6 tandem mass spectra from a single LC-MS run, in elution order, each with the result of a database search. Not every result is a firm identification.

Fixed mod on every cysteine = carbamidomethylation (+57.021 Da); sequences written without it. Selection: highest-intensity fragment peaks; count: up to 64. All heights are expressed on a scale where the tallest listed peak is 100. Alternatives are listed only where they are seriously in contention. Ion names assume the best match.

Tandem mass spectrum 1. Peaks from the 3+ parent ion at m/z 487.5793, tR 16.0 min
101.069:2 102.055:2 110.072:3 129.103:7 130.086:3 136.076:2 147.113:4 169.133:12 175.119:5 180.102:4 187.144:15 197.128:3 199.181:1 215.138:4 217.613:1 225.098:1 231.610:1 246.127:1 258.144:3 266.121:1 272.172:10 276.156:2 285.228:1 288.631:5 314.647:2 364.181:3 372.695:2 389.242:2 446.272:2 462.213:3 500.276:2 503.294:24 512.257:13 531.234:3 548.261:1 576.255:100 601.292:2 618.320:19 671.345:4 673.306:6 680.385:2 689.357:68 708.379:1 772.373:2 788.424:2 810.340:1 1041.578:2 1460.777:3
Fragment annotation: no ion series assigned
Proposed sequence: no confident match

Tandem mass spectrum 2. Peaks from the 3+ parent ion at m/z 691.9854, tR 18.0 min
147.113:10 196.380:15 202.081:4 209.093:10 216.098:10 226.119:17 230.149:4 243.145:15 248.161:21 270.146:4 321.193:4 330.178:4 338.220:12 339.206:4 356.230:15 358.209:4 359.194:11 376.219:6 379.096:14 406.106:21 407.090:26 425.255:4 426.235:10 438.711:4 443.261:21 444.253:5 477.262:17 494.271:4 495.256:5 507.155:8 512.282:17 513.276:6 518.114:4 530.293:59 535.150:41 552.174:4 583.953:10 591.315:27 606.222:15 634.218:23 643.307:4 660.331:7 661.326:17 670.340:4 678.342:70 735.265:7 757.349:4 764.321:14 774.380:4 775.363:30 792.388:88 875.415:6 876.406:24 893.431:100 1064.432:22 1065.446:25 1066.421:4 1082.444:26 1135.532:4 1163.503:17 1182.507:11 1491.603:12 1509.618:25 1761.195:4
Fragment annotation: no ion series assigned
Proposed sequence: not identified

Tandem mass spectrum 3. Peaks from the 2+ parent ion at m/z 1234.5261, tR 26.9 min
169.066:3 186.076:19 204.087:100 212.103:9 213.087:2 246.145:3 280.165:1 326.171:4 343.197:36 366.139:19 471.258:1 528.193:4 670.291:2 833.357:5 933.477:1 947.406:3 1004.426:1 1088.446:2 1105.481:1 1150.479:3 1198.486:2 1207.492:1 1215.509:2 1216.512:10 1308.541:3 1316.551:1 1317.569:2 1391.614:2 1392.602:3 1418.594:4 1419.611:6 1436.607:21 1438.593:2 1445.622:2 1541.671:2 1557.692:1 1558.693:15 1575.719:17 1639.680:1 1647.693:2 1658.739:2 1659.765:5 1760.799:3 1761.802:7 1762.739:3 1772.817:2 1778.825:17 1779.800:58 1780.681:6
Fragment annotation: no ion series assigned
Proposed sequence: not identified

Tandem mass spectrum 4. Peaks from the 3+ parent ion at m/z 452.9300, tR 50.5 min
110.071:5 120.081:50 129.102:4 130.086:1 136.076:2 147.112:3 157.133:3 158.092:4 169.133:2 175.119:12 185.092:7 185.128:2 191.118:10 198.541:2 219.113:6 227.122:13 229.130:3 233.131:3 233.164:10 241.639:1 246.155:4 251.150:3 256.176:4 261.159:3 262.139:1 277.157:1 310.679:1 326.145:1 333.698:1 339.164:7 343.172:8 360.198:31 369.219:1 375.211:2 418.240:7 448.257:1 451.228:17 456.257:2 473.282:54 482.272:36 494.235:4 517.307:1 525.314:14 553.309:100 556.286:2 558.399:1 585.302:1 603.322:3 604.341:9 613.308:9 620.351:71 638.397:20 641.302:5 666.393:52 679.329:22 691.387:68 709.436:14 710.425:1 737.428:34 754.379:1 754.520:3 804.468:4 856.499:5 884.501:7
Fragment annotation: no ion series assigned
Proposed sequence: no reliable match

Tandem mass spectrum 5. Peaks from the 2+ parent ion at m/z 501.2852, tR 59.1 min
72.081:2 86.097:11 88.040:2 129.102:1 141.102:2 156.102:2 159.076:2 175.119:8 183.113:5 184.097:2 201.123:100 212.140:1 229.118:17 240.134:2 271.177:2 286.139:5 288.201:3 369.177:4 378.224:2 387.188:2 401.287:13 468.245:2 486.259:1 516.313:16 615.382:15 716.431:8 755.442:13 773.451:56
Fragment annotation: 175.119 (y1 +R), 288.201 (y2 +I), 615.382 (y5 +IVD), 201.123 (b2 +SI), 387.188 (b4 +EG), 271.177 (y2-NH3), 183.113 (b2-H2O), 369.177 (b4-H2O), 229.118 (internal DI), 72.081 (V immonium), 86.097 (L/I immonium), 88.040 (D immonium)
Proposed sequence: SIEGIVDIR (prob. 50%); SIEGVIDIR (prob. 25%)
The peaks leave doubt about the order of one residue pair.

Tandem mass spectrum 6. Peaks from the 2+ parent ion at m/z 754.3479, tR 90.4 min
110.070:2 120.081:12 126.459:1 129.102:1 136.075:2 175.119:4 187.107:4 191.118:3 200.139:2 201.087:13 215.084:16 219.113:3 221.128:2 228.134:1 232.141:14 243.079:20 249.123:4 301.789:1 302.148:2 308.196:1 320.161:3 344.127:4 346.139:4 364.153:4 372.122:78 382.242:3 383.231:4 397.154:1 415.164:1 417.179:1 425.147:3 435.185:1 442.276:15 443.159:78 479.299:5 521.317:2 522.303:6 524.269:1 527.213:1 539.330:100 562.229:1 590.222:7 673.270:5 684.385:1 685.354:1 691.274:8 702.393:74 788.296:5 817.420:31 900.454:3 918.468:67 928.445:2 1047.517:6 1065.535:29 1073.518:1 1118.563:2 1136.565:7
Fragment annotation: no ion series assigned
Proposed sequence: unknown

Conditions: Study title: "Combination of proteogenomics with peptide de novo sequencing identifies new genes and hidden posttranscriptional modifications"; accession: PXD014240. The origin of the sample is Sordaria macrospora. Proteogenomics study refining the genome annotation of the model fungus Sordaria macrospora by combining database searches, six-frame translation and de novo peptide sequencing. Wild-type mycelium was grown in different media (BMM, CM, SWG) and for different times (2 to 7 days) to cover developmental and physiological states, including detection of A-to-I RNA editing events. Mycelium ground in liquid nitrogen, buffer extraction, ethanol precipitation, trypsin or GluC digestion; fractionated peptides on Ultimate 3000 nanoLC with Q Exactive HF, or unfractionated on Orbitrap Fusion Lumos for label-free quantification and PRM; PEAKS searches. Recorded for this sample: strain: R19027 (wild type); genotype: wild type; genome: PRJNA391581; material: mycelium; time: 7 days; medium: BMM liquid medium; method: trypsin digestion, pH 8. Proteins were cut into peptides with trypsin.